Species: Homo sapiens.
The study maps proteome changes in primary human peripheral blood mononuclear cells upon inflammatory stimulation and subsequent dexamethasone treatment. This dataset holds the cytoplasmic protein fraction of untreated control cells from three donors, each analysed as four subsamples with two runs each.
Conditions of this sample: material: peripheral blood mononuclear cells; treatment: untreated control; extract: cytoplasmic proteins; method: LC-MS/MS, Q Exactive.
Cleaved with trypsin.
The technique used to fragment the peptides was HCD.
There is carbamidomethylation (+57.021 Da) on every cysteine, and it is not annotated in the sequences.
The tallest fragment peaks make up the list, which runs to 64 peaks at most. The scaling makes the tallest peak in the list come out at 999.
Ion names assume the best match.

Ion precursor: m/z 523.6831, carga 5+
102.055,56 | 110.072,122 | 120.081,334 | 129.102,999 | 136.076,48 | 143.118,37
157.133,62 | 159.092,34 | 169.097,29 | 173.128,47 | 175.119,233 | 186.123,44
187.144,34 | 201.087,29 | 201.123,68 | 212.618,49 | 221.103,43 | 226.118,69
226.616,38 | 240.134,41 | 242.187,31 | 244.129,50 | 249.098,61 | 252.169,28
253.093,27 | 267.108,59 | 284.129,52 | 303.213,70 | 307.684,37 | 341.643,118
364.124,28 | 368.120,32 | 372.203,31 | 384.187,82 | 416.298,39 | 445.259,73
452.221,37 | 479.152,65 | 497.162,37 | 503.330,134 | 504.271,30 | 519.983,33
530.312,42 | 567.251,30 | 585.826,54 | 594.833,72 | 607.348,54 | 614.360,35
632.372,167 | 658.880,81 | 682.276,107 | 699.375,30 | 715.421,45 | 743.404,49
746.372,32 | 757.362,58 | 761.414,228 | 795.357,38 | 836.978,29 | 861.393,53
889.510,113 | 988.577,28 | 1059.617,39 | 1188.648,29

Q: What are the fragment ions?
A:
175.12 → y1 +R
303.21 → y2 +K
416.30 → y3 +I
503.33 → y4 +S
252.17 → y4(2+)
632.37 → y5 +E
761.41 → y6 +E
889.51 → y7 +K
445.26 → y7(2+)
988.58 → y8 +V
1059.62 → y9 +A
530.31 → y9(2+)
1188.65 → y10 +E
594.83 → y10(2+)
658.88 → y11(2+) +K
715.42 → y12(2+) +L
519.98 → y13(3+) +K
836.98 → y14(2+) +D
607.35 → y15(3+) +F
186.12 → b2 +GK
452.22 → b4 +EH
226.62 → b4(2+)
567.25 → b5 +D
284.13 → b5(2+)
682.28 → b6 +D
341.64 → b6(2+)
795.36 → b7 +I
614.36 → y5-H2O
307.68 → y5-H2O(2+)
743.40 → y6-H2O
372.20 → y6-H2O(2+)
585.83 → y10-H2O(2+)
169.10 → b2-NH3
173.13 → int. SI-CO
201.09 → int. EA
201.12 → int. SI
242.19 → int. KL
244.13 → int. DK
249.10 → int. EH-H2O
253.09 → int. HD
267.11 → int. EH
368.12 → int. HDD
497.16 → int. EHDD
102.06 → Imm-E
110.07 → Imm-H
120.08 → Imm-F

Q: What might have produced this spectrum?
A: GKEHDDIFDKLKEAVKEESIKR
Estimated probability: 0.99
Next best: n/a

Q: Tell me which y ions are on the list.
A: y1, y2, y3, y4, y5, y6, y7, y8, y9, y10, y11, y12, y13, y14 and y15.

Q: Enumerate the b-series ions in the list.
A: b2, b4, b5, b6 and b7.

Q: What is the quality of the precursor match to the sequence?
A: The computed m/z is 523.6825; the error is therefore +1.1 ppm.